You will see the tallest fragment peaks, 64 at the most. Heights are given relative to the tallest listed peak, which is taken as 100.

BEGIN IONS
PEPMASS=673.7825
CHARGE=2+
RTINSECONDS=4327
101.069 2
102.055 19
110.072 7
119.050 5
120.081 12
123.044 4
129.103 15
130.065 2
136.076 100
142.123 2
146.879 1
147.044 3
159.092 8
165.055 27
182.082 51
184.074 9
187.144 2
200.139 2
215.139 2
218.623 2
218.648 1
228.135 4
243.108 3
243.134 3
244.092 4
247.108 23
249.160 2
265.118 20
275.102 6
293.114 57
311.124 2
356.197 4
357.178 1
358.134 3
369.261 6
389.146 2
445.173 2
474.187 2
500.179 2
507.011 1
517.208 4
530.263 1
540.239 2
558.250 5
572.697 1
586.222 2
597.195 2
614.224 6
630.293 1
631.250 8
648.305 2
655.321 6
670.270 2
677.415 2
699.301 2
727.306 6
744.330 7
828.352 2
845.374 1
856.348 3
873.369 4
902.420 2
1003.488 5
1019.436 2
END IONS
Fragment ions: 136.076: Imm-Y | 293.114: y2-H2O | 182.082: y1 | 102.055: Imm-E | 159.092: Imm-W | 631.250: b5 | 744.330: b6 | 614.224: b5-NH3 | 727.306: b6-NH3 | 244.092: internal DQ | 228.135: internal NI | 873.369: b7 | 517.208: b4 | 358.134: internal DQN | 243.108: internal QN | 856.348: b7-NH3 | 243.134: internal IE | 311.124: y2 | 215.139: internal IE-CO | 389.146: b3 | 200.139: internal NI-CO | 474.187: y3 | 500.179: b4-NH3 | 845.374: a7 | 357.178: internal NIE
Proposed sequence: WSDQNIEYEY [near certain, 99%]
Modified residues: none | Molecular formula: C61H79N13O22 | Explained intensity: 61% | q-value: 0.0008 | Protein: Zinc finger protein 700 (ZNF700, Q9H0M5) | Location: 67-76 | Order taken from the database: W1-D3

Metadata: The sample originates from Homo sapiens. Experimental condition: extract: MHC class I immunoprecipitated peptides. Sample preparation did not include digestion with a protease. Mass spectrometer: orbitrap.